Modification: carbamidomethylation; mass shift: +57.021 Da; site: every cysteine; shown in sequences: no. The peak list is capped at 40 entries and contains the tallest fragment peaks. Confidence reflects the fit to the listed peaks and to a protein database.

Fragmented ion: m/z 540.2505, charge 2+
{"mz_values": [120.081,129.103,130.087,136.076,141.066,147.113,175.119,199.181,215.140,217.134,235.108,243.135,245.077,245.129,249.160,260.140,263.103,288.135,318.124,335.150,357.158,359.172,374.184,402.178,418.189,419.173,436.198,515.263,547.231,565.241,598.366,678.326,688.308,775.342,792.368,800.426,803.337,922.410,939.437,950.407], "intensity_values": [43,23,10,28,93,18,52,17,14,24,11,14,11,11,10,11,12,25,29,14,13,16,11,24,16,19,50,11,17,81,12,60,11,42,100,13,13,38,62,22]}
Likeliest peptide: (carb)-PFNLETCR (99%)
Elemental formula: C45H70N14O15S | Calculated mass: 1078.4866 Da | Precursor error: -0.1 ppm | Backbone bonds with an ion: 7 of 7 | Protein match: Sorcin (SRI, P30626) | Position in protein: 69-76 | Neutral mass: 1078.486 Da | Residues the ladder does not order: none
Fragment annotation: 175.119 y1 | 335.150 y2 | 436.198 y3 | 565.241 y4 | 678.326 y5 | 792.368 y6 | 939.437 y7 | 141.066 b1 | 288.135 b2 | 402.178 b3 | 515.263 b4 | 318.124 y2-NH3 | 418.189 y3-H2O | 419.173 y3-NH3 | 547.231 y4-H2O | 775.342 y6-NH3 | 922.410 y7-NH3 | 260.140 a2 | 374.184 a3 | 215.140 internal LE-CO | 243.135 internal LE | 120.081 imm(F)

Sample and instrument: Material from Homo sapiens was analysed. Conditions of this sample: clinical group: histologically normal; time: fetal; material: brain; extract: basic reversed-phase peptide fractionation; method: basic reversed-phase fractionation, LTQ Orbitrap Elite; fraction: 07. The sample was digested using trypsin. The spectra were recorded with HCD fragmentation.